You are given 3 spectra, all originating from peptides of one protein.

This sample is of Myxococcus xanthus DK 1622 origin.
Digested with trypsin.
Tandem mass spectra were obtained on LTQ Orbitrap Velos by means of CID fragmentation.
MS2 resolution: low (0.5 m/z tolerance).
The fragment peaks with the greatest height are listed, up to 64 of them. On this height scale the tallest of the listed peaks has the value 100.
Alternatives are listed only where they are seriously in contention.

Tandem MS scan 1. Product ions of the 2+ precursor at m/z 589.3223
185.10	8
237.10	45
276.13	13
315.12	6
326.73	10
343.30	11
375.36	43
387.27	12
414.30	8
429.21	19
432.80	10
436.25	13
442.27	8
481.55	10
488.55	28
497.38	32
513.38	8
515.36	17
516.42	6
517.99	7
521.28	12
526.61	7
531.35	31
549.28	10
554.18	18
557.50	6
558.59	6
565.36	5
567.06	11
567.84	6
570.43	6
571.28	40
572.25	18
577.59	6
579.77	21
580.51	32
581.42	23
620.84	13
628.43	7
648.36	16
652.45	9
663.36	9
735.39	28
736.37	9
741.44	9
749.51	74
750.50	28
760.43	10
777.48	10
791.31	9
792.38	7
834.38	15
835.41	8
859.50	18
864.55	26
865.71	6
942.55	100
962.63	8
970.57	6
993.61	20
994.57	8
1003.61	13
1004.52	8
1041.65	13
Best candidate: ALEDPHQLVR
Match confidence: almost certain, 99%
Matched peaks: {"185.10": "b2", "326.73": "y5++", "375.36": "y6++", "387.27": "y3", "429.21": "b4", "432.80": "y7++", "497.38": "y4-H2O or y8++", "515.36": "y4", "516.42": "y4 M+1", "580.51": "precursor-H2O++", "652.45": "y5", "663.36": "b6", "749.51": "y6", "750.50": "y6 M+1", "791.31": "b7", "864.55": "y7", "865.71": "y7 M+1", "993.61": "y8", "994.57": "y8 M+1", "1003.61": "b9", "1004.52": "b9 M+1"}

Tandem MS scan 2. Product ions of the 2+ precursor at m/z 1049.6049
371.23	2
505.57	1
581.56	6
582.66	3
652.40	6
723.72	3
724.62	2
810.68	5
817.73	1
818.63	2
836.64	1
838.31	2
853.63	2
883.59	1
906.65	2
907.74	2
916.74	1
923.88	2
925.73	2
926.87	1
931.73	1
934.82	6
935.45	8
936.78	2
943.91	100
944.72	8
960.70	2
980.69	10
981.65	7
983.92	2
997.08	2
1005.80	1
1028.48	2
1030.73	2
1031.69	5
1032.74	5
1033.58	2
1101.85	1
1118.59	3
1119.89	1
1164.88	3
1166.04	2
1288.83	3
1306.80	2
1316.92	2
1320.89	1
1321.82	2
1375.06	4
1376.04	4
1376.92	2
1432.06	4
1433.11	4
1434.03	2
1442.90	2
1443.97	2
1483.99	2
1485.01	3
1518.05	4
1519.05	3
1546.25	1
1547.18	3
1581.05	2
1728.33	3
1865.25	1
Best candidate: LVPNENGPLLAGLSAAPLPVR
Match confidence: almost certain, 99%
Matched peaks: {"371.23": "y3", "581.56": "y5", "582.66": "y5 M+1", "652.40": "y6", "723.72": "y7", "810.68": "y8", "923.88": "y9", "943.91": "y19++", "980.69": "y10", "981.65": "y10 M+1", "1030.73": "b10-NH3", "1118.59": "b11", "1164.88": "y12", "1166.04": "y12 M+1", "1288.83": "b13", "1375.06": "y14", "1432.06": "y15", "1518.05": "b16", "1519.05": "b16 M+1", "1728.33": "b18"}

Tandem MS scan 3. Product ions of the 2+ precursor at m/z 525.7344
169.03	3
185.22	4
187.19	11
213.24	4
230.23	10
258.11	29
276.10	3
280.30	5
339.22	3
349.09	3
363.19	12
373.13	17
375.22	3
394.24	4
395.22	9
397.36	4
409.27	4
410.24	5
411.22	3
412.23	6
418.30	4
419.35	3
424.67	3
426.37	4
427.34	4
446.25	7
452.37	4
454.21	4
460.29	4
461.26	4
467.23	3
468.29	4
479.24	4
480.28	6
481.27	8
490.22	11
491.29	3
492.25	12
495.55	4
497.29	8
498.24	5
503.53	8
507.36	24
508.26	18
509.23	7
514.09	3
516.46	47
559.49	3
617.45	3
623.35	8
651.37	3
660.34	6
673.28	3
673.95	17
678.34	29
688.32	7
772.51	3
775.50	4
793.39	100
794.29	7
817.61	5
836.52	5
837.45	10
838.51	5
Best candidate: AWDWESTR
Match confidence: almost certain, 99%
Matched peaks: {"230.23": "a2", "258.11": "b2", "276.10": "y2", "363.19": "y3", "373.13": "b3", "490.22": "y7++", "492.25": "y4", "516.46": "precursor-H2O++", "678.34": "y5", "688.32": "b5", "793.39": "y6", "794.29": "y6 M+1"}

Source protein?
WD domain G-beta repeat/PBS lyase HEAT-like repeat protein (MXAN_0142, Q1DFZ8).